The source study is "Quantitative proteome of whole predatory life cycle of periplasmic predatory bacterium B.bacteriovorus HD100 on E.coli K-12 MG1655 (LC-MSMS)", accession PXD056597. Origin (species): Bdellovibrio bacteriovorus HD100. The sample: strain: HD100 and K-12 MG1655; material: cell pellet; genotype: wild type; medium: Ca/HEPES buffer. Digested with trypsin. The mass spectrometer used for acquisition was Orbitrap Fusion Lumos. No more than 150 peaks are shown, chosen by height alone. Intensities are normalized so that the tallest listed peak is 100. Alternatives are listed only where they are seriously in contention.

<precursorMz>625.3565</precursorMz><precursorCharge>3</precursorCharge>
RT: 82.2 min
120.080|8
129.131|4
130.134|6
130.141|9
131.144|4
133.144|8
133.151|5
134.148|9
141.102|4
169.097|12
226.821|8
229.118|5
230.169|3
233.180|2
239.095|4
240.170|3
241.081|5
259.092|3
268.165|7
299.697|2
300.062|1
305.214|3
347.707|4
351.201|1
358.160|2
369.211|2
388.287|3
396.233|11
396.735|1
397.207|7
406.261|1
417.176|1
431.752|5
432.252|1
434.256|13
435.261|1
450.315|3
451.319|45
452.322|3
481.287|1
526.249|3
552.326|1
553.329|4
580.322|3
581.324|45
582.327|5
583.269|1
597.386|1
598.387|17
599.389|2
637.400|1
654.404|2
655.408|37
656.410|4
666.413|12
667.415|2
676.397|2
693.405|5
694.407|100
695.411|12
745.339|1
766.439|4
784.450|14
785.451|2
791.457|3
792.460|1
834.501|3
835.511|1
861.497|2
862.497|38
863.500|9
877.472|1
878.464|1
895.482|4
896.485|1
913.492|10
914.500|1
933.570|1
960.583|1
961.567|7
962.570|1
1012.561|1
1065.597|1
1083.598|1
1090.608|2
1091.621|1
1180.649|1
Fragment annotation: 120.080 -> immonium F; 129.131 -> tag reporter; 130.134 -> tag reporter; 130.141 -> tag reporter; 131.144 -> tag reporter; 133.144 -> tag reporter; 133.151 -> tag reporter; 134.148 -> tag reporter; 141.102 -> int PA-CO; 169.097 -> int PA; 229.118 -> int VE; 241.081 -> int EE-H2O; 259.092 -> int EE; 268.165 -> int PAV; 299.697 -> y_2 2+; 305.214 -> tag ion; 358.160 -> int VEE; 397.207 -> int PAVE; 406.261 -> a_1; 434.256 -> b_1; 435.261 -> b_1 iso1; 451.319 -> y_1; 452.322 -> y_1 iso1; 526.249 -> int PAVEE; 553.329 -> a_2; 581.324 -> b_2; 582.327 -> b_2 iso1; 583.269 -> int PAVEEG; 598.387 -> y_2; 599.389 -> y_2 iso1; 637.400 -> y_3-H2O; 655.408 -> y_3; 656.410 -> y_3 iso1; 666.413 -> a_3; 667.415 -> a_3 iso1; 676.397 -> b_3-H2O; 694.407 -> b_3; 695.411 -> b_3 iso1; 766.439 -> y_4-H2O; 784.450 -> y_4; 785.451 -> y_4 iso1; 791.457 -> b_4; 792.460 -> b_4 iso1; 834.501 -> a_5; 835.511 -> a_5 iso1; 862.497 -> b_5; 863.500 -> b_5 iso1; 895.482 -> y_5-H2O; 896.485 -> y_5-H2O iso1; 913.492 -> y_5; 914.500 -> y_5 iso1; 933.570 -> a_6; 961.567 -> b_6; 962.570 -> b_6 iso1; 1012.561 -> y_6; 1065.597 -> y_7-H2O; 1083.598 -> y_7; 1090.608 -> b_7; 1091.621 -> b_7 iso1; 1180.649 -> y_8
Putative IDs:
#1 [TMTpro]-EFIPAVEEGFK[TMTpro]: 0.99
Modifications: a TMTpro tag on the N-terminus and a TMTpro tag on K11
Theoretical neutral mass: 1873.0482 Da
Precursor mass error: -0.3 ppm
Share of listed intensity explained: 88%
From protein: Elongation factor G 2 (fusA2, Q6MP77)